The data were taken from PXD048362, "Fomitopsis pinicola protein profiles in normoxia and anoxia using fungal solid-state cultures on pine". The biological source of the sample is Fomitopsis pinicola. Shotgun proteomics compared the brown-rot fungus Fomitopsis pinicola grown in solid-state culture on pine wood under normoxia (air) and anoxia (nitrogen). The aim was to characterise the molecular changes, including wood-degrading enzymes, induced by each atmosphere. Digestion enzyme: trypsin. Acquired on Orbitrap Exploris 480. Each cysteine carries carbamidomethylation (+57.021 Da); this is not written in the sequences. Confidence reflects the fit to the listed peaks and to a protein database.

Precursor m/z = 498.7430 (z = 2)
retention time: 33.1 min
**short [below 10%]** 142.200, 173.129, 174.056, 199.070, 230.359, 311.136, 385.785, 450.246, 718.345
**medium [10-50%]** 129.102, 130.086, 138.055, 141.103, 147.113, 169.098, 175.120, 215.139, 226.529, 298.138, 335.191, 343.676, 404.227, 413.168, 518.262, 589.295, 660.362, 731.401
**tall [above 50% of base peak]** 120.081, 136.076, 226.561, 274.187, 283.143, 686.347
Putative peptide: FYPAEDVR [0.99]
Modified residues: none | Elemental formula: C46H65N11O14 | Error: +0.2 ppm | Share of listed intensity explained: 63% | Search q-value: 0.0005 | Residues whose order the peaks leave open: F1-Y2, E5-D6
Peak assignments:
imm(F)	120.08
imm(Y)	136.08
int(PA-CO)	141.10
int(PA)	169.10
y1	175.12
y2	274.19
a2	283.14
int(PAE)	298.14
b2	311.14
y6^2	343.68
int(PAED)	413.17
y4	518.26
y5	589.30
y6	686.35